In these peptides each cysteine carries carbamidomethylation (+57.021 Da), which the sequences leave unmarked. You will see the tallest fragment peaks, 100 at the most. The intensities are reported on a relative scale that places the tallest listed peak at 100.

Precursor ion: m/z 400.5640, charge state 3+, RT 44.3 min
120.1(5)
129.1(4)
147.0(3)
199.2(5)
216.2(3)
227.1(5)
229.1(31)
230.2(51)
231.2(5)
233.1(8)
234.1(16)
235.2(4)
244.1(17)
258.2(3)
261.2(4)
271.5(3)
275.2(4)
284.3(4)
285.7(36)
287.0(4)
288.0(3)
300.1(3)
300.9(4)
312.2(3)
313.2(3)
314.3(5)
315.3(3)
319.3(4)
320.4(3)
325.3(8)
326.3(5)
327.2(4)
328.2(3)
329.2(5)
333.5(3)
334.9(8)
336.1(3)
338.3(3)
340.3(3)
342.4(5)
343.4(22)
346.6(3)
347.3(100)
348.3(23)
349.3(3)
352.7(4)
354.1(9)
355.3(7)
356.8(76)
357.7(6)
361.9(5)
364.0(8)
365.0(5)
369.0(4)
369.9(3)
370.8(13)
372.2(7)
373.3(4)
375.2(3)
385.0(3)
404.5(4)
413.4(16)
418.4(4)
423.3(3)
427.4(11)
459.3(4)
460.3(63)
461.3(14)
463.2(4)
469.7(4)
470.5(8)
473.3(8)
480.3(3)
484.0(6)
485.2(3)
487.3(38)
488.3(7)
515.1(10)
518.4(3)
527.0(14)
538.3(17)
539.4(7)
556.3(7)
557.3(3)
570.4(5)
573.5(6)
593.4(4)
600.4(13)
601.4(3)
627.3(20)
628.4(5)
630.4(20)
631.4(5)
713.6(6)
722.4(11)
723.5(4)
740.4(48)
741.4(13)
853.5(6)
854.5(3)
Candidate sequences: {"HTPKYLLNTI": 0.99}
Formula: C56H90N14O15
Monoisotopic mass: 1198.6710 Da
Matched intensity: 34%
Cleavages seen: 3 of 9
Protein match: Putative uncharacterized protein YNL179C (YNL179C, P53880)
Position in protein: 136-145
Species: Saccharomyces cerevisiae
Precursor neutral mass: 1198.670 Da
Peaks accounted for: [(285.7, "b7^3"), (347.3, "y3"), (370.8, "b6^2"), (427.4, "b7^2"), (460.3, "y4"), (461.3, "y4+i"), (627.3, "b5"), (628.4, "b5+i"), (722.4, "b6-18"), (723.5, "b6-18+i"), (740.4, "b6"), (741.4, "b6+i"), (853.5, "b7"), (854.5, "b7+i")]

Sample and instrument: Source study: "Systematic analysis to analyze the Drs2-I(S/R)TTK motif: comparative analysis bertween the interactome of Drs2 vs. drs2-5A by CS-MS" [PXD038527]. Organism: Saccharomyces cerevisiae. Recorded for this sample: material: cells; treatment: DSSO crosslinking 2.5 mM; extract: GFP-Trap pull-down. Digest: trypsin. Instrument: LTQ Orbitrap Velos (fragmentation by CID). Expect fragment mass errors of up to 0.5 m/z.